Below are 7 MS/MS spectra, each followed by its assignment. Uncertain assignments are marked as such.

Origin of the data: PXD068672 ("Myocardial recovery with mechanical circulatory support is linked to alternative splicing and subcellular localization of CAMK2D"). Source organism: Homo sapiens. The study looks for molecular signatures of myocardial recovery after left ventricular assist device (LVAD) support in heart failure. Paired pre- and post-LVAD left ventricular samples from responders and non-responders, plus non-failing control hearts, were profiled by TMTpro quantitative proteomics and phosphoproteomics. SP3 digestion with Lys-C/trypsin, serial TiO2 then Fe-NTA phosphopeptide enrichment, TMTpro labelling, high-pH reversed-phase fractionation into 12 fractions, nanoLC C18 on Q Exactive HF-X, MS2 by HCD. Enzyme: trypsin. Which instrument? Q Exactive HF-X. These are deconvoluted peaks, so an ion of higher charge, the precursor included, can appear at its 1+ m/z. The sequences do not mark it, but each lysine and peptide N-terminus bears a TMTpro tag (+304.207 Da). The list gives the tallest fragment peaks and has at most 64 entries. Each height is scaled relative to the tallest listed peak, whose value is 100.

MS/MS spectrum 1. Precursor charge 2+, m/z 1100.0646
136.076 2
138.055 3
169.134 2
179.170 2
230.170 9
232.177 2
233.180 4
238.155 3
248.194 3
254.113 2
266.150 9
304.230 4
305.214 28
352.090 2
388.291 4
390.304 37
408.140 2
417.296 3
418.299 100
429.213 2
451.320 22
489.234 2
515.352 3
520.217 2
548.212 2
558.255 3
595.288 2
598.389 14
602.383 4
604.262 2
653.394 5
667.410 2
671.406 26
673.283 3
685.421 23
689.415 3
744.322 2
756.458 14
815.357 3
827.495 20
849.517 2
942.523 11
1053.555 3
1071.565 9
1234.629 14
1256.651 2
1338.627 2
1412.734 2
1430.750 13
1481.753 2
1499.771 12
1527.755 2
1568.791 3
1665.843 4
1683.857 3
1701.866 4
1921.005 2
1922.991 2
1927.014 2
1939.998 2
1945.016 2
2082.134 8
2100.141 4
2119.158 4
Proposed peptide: LPSS[+79.9663]PVYEDAASFK
Est. probability: 0.99
Annotated peaks:
136.076 2 imm Y
138.055 3 ?
169.134 2 ?
179.170 2 ?
230.170 9 ?
232.177 2 ?
233.180 4 ?
238.155 3 ?
248.194 3 ?
254.113 2 ?
266.150 9 ?
304.230 4 ?
305.214 28 cleaved tag
352.090 2 PSS[+79.9663] internal
388.291 4 ?
390.304 37 a1
408.140 2 YED internal
417.296 3 ?
418.299 100 b1
429.213 2 ?
451.320 22 y1
489.234 2 PVYE internal
515.352 3 b2
520.217 2 ?
548.212 2 PSS[+79.9663]PV internal
558.255 3 ?
595.288 2 ?
598.389 14 y2
602.383 4 b3
604.262 2 PVYED internal
653.394 5 ?
667.410 2 y3-H2O
671.406 26 b4-H3PO4
673.283 3 ?
685.421 23 y3
689.415 3 ?
744.322 2 ?
756.458 14 y4
815.357 3 ?
827.495 20 y5
849.517 2 ?
942.523 11 y6
1053.555 3 y7-H2O
1071.565 9 y7
1234.629 14 y8
1256.651 2 ?
1338.627 2 ?
1412.734 2 y10-H2O
1430.750 13 y10
1481.753 2 ?
1499.771 12 y11-H3PO4
1527.755 2 ?
1568.791 3 ?
1665.843 4 ?
1683.857 3 y13-H3PO4
1701.866 4 ?
1921.005 2 ?
1922.991 2 ?
1927.014 2 ?
1939.998 2 ?
1945.016 2 ?
2082.134 8 ?
2100.141 4 ?
2119.158 4 ?

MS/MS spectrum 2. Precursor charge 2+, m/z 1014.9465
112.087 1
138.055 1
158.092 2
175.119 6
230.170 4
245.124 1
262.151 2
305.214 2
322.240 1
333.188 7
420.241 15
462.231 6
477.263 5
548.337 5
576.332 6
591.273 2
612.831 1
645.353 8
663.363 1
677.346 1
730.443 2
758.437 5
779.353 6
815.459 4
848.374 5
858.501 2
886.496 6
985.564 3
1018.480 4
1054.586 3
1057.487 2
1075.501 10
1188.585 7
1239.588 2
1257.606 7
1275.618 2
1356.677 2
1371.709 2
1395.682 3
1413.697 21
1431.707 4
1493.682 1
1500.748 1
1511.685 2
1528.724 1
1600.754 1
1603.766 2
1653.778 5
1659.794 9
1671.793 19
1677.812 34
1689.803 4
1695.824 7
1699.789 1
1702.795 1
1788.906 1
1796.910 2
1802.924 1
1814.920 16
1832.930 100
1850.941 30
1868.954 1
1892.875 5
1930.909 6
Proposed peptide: DGVS[+79.9663]LGAVS[+79.9663]STEEASR
Est. probability: 0.95
Annotated peaks:
112.087 1 imm R-NH3
138.055 1 ?
158.092 2 y1-NH3
175.119 6 y1
230.170 4 ?
245.124 1 y2-NH3
262.151 2 y2
305.214 2 cleaved tag
322.240 1 ?
333.188 7 y3
420.241 15 b1
462.231 6 y4
477.263 5 b2
548.337 5 a3
576.332 6 b3
591.273 2 y5
612.831 1 ?
645.353 8 b4-H3PO4
663.363 1 ?
677.346 1 ?
730.443 2 ?
758.437 5 b5-H3PO4
779.353 6 y7
815.459 4 b6-H3PO4
848.374 5 y8-H3PO4
858.501 2 ?
886.496 6 b7-H3PO4
985.564 3 b8-H3PO4
1018.480 4 y10-H3PO4
1054.586 3 ?
1057.487 2 ?
1075.501 10 y11-H3PO4
1188.585 7 y12-H3PO4
1239.588 2 b10-H3PO4
1257.606 7 ?
1275.618 2 ?
1356.677 2 ?
1371.709 2 ?
1395.682 3 ?
1413.697 21 ?
1431.707 4 ?
1493.682 1 ?
1500.748 1 ?
1511.685 2 y15-H3PO4
1528.724 1 ?
1600.754 1 ?
1603.766 2 ?
1653.778 5 ?
1659.794 9 ?
1671.793 19 ?
1677.812 34 ?
1689.803 4 ?
1695.824 7 ?
1699.789 1 ?
1702.795 1 ?
1788.906 1 ?
1796.910 2 ?
1802.924 1 ?
1814.920 16 ?
1832.930 100 ?
1850.941 30 ?
1868.954 1 ?
1892.875 5 ?
1930.909 6 ?

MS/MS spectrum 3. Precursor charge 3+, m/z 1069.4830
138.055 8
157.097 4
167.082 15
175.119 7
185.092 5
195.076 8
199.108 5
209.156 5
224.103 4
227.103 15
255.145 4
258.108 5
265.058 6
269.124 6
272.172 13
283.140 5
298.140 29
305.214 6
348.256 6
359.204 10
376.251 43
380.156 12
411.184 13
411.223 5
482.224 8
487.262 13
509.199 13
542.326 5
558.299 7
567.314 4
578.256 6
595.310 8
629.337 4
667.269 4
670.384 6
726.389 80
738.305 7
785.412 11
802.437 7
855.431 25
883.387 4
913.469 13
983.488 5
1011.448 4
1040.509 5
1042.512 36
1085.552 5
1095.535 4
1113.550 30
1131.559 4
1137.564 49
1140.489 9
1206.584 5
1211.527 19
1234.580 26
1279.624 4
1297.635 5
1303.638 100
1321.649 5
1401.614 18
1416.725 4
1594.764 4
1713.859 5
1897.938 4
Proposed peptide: APS[+79.9663]QDQEAPSPEALPS[+79.9663]PGQEPAAGASPR
Est. probability: 0.99
Annotated peaks:
138.055 8 ?
157.097 4 PS-CO internal
167.082 15 PS-H2O internal
175.119 7 y1
185.092 5 PS internal
195.076 8 ?
199.108 5 PE-CO internal
209.156 5 ?
224.103 4 ?
227.103 15 PE internal
255.145 4 y2-NH3
258.108 5 QE internal
265.058 6 PS[+79.9663] internal
269.124 6 ?
272.172 13 y2
283.140 5 PGQ internal
298.140 29 EAP internal
305.214 6 cleaved tag
348.256 6 a1
359.204 10 y3
376.251 43 b1
380.156 12 ?
411.184 13 PSPE internal
411.223 5 PEAL internal
482.224 8 PSPEA internal
487.262 13 y5
509.199 13 ?
542.326 5 b3-H3PO4
558.299 7 y6
567.314 4 ?
578.256 6 ?
595.310 8 PSPEAL internal
629.337 4 y7
667.269 4 ?
670.384 6 b4-H3PO4
726.389 80 y8
738.305 7 ?
785.412 11 b5-H3PO4
802.437 7 ?
855.431 25 y9
883.387 4 b5
913.469 13 b6-H3PO4
983.488 5 y10
1011.448 4 b6
1040.509 5 y11
1042.512 36 b7-H3PO4
1085.552 5 ?
1095.535 4 ?
1113.550 30 b8-H3PO4
1131.559 4 ?
1137.564 49 y12
1140.489 9 b7
1206.584 5 y13-H3PO4
1211.527 19 b8
1234.580 26 ?
1279.624 4 ?
1297.635 5 b10-H3PO4
1303.638 100 y14-H3PO4
1321.649 5 ?
1401.614 18 y14
1416.725 4 y15-H3PO4
1594.764 4 b13-H3PO4
1713.859 5 y18-H3PO4
1897.938 4 y20-H3PO4

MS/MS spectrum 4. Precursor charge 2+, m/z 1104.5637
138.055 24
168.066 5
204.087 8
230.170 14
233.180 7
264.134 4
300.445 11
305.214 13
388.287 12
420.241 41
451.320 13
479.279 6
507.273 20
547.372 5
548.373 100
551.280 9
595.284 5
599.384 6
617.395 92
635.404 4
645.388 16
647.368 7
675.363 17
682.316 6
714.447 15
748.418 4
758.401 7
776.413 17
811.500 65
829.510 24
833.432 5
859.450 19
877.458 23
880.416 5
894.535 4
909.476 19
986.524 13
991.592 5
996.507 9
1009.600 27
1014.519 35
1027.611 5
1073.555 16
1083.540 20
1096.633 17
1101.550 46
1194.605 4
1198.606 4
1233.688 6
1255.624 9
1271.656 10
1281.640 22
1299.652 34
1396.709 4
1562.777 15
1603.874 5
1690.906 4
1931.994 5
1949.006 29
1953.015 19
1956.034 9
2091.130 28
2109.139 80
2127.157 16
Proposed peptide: DSPATTHSPTPPS[+79.9663]PK
Est. probability: 0.99
Annotated peaks:
138.055 24 ?
168.066 5 ?
204.087 8 ?
230.170 14 ?
233.180 7 ?
264.134 4 ?
300.445 11 ?
305.214 13 cleaved tag
388.287 12 ?
420.241 41 b1
451.320 13 y1
479.279 6 a2
507.273 20 b2
547.372 5 ?
548.373 100 y2
551.280 9 b8^2+
595.284 5 PATTHS internal
599.384 6 ?
617.395 92 y3-H3PO4
635.404 4 ?
645.388 16 ?
647.368 7 a4
675.363 17 b4
682.316 6 ?
714.447 15 y4-H3PO4
748.418 4 a5
758.401 7 b5-H2O
776.413 17 b5
811.500 65 y5-H3PO4
829.510 24 ?
833.432 5 ?
859.450 19 b6-H2O
877.458 23 b6
880.416 5 ?
894.535 4 ?
909.476 19 y5
986.524 13 a7
991.592 5 ?
996.507 9 b7-H2O
1009.600 27 y7-H3PO4
1014.519 35 b7
1027.611 5 ?
1073.555 16 a8
1083.540 20 b8-H2O
1096.633 17 y8-H3PO4
1101.550 46 b8
1194.605 4 y8
1198.606 4 b9
1233.688 6 y9-H3PO4
1255.624 9 ?
1271.656 10 a10
1281.640 22 b10-H2O
1299.652 34 b10
1396.709 4 b11
1562.777 15 b13-H3PO4
1603.874 5 y13-H3PO4
1690.906 4 y14-H3PO4
1931.994 5 ?
1949.006 29 ?
1953.015 19 ?
1956.034 9 ?
2091.130 28 ?
2109.139 80 ?
2127.157 16 ?

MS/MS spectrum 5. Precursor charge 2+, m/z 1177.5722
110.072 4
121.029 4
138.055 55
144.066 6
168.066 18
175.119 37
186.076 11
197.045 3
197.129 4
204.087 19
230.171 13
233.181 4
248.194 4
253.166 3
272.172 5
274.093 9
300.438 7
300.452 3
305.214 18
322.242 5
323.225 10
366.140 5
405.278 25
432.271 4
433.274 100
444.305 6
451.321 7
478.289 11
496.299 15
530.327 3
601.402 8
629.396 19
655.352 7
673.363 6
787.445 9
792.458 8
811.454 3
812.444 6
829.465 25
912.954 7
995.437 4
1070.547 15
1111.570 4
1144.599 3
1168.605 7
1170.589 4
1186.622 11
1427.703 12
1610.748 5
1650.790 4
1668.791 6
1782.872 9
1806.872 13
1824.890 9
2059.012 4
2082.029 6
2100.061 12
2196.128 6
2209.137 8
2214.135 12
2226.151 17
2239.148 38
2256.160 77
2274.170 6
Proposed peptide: QPVYYDELDAASSS[+79.9663]LRR
Est. probability: 0.50
Other contenders: QPVYYDELDAASS[+79.9663]SLRR (prob. 0.25); QPVYYDELDAAS[+79.9663]SSLRR (prob. 0.25)
Positional isomers that this scan does not fully resolve.
Annotated peaks, assuming the first:
110.072 4 ?
121.029 4 ?
138.055 55 ?
144.066 6 ?
168.066 18 ?
175.119 37 y1
186.076 11 ?
197.045 3 ?
197.129 4 ?
204.087 19 ?
230.171 13 ?
233.181 4 ?
248.194 4 ?
253.166 3 ?
272.172 5 ?
274.093 9 ?
300.438 7 ?
300.452 3 ?
305.214 18 cleaved tag
322.242 5 ?
323.225 10 ?
366.140 5 ?
405.278 25 a1
432.271 4 ?
433.274 100 b1
444.305 6 y3
451.321 7 ?
478.289 11 ?
496.299 15 ?
530.327 3 b2
601.402 8 a3
629.396 19 b3
655.352 7 ?
673.363 6 ?
787.445 9 ?
792.458 8 b4
811.454 3 ?
812.444 6 ?
829.465 25 y8-H3PO4
912.954 7 ?
995.437 4 ?
1070.547 15 b6
1111.570 4 ?
1144.599 3 ?
1168.605 7 ?
1170.589 4 ?
1186.622 11 y11-H3PO4
1427.703 12 b9
1610.748 5 ?
1650.790 4 ?
1668.791 6 ?
1782.872 9 ?
1806.872 13 ?
1824.890 9 ?
2059.012 4 ?
2082.029 6 ?
2100.061 12 ?
2196.128 6 ?
2209.137 8 ?
2214.135 12 ?
2226.151 17 ?
2239.148 38 ?
2256.160 77 ?
2274.170 6 ?

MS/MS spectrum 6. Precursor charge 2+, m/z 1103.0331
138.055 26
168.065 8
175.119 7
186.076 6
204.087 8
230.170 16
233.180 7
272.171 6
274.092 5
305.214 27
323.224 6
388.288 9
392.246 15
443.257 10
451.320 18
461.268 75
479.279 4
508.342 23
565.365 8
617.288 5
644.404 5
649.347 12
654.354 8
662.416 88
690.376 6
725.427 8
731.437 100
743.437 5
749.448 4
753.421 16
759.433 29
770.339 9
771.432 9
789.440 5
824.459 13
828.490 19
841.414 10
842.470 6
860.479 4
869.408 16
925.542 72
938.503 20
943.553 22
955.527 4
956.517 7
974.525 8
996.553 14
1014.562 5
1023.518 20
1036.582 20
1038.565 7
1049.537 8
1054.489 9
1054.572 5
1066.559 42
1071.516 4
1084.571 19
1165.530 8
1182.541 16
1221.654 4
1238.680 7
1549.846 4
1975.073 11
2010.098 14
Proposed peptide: SS[+79.9663]PNVANQPPS[+79.9663]PGGK
Est. probability: 0.99
Annotated peaks:
138.055 26 ?
168.065 8 ?
175.119 7 ?
186.076 6 ?
204.087 8 ?
230.170 16 ?
233.180 7 ?
272.171 6 ?
274.092 5 ?
305.214 27 cleaved tag
323.224 6 ?
388.288 9 ?
392.246 15 b1
443.257 10 ?
451.320 18 y1
461.268 75 b2-H3PO4
479.279 4 ?
508.342 23 y2
565.365 8 y3
617.288 5 ?
644.404 5 y4-H2O
649.347 12 ?
654.354 8 ?
662.416 88 y4
690.376 6 ?
725.427 8 ?
731.437 100 y5-H3PO4
743.437 5 ?
749.448 4 ?
753.421 16 ?
759.433 29 ?
770.339 9 b4
771.432 9 b5-H3PO4
789.440 5 ?
824.459 13 ?
828.490 19 y6-H3PO4
841.414 10 a5
842.470 6 b6-H3PO4
860.479 4 ?
869.408 16 b5
925.542 72 y7-H3PO4
938.503 20 ?
943.553 22 ?
955.527 4 ?
956.517 7 b7-H3PO4
974.525 8 ?
996.553 14 ?
1014.562 5 ?
1023.518 20 y7
1036.582 20 ?
1038.565 7 ?
1049.537 8 ?
1054.489 9 b7
1054.572 5 ?
1066.559 42 ?
1071.516 4 ?
1084.571 19 b8-H3PO4
1165.530 8 b8-NH3
1182.541 16 b8
1221.654 4 ?
1238.680 7 y10-H3PO4
1549.846 4 ?
1975.073 11 ?
2010.098 14 ?

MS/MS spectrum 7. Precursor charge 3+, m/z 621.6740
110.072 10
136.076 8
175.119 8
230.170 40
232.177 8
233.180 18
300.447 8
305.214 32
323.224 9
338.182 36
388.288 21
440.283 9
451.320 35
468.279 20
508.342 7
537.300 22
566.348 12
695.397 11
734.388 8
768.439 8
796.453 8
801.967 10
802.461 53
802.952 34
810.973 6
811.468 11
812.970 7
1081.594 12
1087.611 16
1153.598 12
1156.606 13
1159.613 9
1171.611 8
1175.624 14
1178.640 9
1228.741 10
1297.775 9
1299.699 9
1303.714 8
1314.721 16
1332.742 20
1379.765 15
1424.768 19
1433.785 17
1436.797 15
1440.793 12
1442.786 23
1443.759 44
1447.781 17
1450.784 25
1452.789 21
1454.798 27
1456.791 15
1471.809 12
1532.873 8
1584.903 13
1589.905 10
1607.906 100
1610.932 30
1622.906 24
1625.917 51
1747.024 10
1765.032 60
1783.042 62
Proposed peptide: YS[+79.9663]TKEDK
Est. probability: 0.90
Annotated peaks:
110.072 10 ?
136.076 8 imm Y
175.119 8 ?
230.170 40 ?
232.177 8 ?
233.180 18 ?
300.447 8 ?
305.214 32 cleaved tag
323.224 9 ?
338.182 36 ?
388.288 21 ?
440.283 9 a1
451.320 35 y1
468.279 20 b1
508.342 7 ?
537.300 22 b2-H3PO4
566.348 12 y2
695.397 11 y3
734.388 8 ?
768.439 8 ?
796.453 8 ?
801.967 10 ?
802.461 53 ?
802.952 34 ?
810.973 6 ?
811.468 11 ?
812.970 7 ?
1081.594 12 ?
1087.611 16 ?
1153.598 12 ?
1156.606 13 ?
1159.613 9 ?
1171.611 8 ?
1175.624 14 ?
1178.640 9 ?
1228.741 10 y5
1297.775 9 ?
1299.699 9 ?
1303.714 8 ?
1314.721 16 b6-H3PO4
1332.742 20 ?
1379.765 15 ?
1424.768 19 ?
1433.785 17 ?
1436.797 15 ?
1440.793 12 ?
1442.786 23 ?
1443.759 44 ?
1447.781 17 ?
1450.784 25 ?
1452.789 21 ?
1454.798 27 ?
1456.791 15 ?
1471.809 12 ?
1532.873 8 ?
1584.903 13 ?
1589.905 10 ?
1607.906 100 ?
1610.932 30 ?
1622.906 24 ?
1625.917 51 ?
1747.024 10 ?
1765.032 60 ?
1783.042 62 ?